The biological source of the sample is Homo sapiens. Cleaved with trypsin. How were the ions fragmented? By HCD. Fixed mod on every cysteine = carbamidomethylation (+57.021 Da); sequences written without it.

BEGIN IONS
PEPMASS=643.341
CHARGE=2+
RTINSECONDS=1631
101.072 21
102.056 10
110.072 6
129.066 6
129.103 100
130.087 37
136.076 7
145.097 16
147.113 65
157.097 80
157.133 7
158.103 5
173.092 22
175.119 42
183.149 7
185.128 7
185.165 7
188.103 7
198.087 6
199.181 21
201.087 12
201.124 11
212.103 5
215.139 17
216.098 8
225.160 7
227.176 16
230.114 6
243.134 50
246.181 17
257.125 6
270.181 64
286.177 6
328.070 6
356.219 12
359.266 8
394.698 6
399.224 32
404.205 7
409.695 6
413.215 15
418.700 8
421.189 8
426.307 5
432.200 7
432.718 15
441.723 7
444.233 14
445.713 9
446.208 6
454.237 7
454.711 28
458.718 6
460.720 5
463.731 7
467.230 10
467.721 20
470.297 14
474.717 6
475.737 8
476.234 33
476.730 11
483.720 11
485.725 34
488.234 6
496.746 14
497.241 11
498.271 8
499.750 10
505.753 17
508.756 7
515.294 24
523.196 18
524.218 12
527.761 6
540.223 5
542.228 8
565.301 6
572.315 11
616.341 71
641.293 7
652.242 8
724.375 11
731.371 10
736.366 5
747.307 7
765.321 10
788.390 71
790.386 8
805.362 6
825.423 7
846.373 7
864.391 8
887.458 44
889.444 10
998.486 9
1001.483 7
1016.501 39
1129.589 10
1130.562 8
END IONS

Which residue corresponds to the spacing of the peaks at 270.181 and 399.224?
The match is glutamate (E): gap 129.043, residue mass 129.043.

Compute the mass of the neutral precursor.
Applying (m/z − 1.00728) × 2 yields 1284.667 Da.

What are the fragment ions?
102.056 -> imm. E; 129.103 -> a1; 157.097 -> b1; 175.119 -> y1; 215.139 -> int IE-CO; 243.134 -> int IE; 270.181 -> b2; 394.698 -> y7^2; 399.224 -> b3; 444.233 -> y8^2; 498.271 -> y4-NH3; 499.750 -> y9-H2O^2; 508.756 -> y9^2; 515.294 -> y4; 565.301 -> y10^2; 616.341 -> y5; 731.371 -> y6; 788.390 -> y7; 887.458 -> y8; 998.486 -> y9-H2O; 1016.501 -> y9; 1129.589 -> y10

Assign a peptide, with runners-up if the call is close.
1) (carb)-IIEVGDTPKDR: 0.99

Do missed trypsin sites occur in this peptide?
Yes, 1; the enzyme did not cut after K9.